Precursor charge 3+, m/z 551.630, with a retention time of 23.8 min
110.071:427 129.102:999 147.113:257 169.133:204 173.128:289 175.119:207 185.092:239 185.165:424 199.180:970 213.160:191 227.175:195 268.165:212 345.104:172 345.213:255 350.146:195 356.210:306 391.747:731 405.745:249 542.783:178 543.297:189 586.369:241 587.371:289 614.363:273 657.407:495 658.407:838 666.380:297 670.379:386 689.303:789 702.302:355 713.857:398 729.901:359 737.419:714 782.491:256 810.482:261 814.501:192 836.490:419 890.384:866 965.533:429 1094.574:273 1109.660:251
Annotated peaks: {"147.11": "y1 +K", "666.38": "y5", "737.42": "y6 +A", "836.49": "y7 +V", "965.53": "y8 +E", "1094.57": "y9 +E", "713.86": "y13 2+", "227.18": "b2 +LL", "129.10": "y1-H2O", "199.18": "a2"}
Assignment: LLGSSTEEVADYKLK
P(correct): 0.99
Monoisotopic mass: 1651.8669 Da | Matched intensity: 32% | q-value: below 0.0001 | Residues whose order the peaks leave open: G3-T6, D11-L14
Apparently also in the isolation window: SIRKEPVPSLSVPDHPLTPKDLPTK [z=5] - y3 345.21, b5 614.36, b7 810.48, y10 1109.66

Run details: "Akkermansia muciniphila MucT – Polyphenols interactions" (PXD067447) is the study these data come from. This one is from Akkermansia muciniphila ATCC BAA-835. Conditions of this sample: strain: MucT (ATCC BAA-835); material: cells; medium: basal medium; treatment: vehicle control; time: 21 h. Digestion protease: trypsin. The mass spectrometer used was Orbitrap Exploris 480, with HCD as the fragmentation method.